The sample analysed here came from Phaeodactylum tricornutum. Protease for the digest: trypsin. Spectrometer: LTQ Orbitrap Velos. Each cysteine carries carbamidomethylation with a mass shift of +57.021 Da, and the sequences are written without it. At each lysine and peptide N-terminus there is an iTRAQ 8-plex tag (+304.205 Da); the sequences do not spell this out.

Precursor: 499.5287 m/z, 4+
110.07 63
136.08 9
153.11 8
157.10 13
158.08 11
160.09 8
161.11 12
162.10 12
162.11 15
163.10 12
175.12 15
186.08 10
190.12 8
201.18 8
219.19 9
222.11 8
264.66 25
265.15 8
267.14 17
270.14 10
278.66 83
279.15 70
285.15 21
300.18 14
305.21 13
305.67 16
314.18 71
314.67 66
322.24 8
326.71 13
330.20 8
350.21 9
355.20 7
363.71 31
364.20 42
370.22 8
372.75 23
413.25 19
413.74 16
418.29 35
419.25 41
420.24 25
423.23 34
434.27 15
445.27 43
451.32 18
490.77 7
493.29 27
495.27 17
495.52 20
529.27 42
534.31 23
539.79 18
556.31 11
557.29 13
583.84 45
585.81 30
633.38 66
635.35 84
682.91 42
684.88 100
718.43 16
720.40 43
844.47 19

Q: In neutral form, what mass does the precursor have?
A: 1994.086 Da, i.e. (m/z − 1.00728) × 4.

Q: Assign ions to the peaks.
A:
- y(1) +R, 175.12
- y(6) 2+, 330.20
- y(8) 2+ +AD, 423.23
- y(10) 2+ +PD, 529.27
- y(11) 2+ +L, 585.81
- y(12) 2+ +V, 635.35
- y(13) 2+ +V, 684.88
- y(14) 2+ +A, 720.40
- b(1) +N, 419.25
- b(2) +H, 556.31
- b(2) 2+, 278.66
- b(3) 2+ +A, 314.18
- b(4) 2+ +V, 363.71
- b(5) 2+ +V, 413.25
- b(2)-NH3 2+, 270.14
- b(3)-NH3 2+, 305.67
- b(4)-NH3 2+, 355.20
- precursor-NH3 4+, 495.27
- immonium H, 110.07
- whole tag, 305.21
- precursor-NH3 4+ isotope, 495.52

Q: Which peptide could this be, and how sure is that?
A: {"NHAVVLPDADRGATVR": "99%"}

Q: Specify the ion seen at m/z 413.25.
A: The annotation at m/z 413.25 is b(5) 2+, which stands for the first 5 residues (NHAVV), charge 2+.

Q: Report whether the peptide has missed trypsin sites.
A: Missed sites: 1, after R11.

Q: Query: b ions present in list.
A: b1, b2, b3, b4 and b5.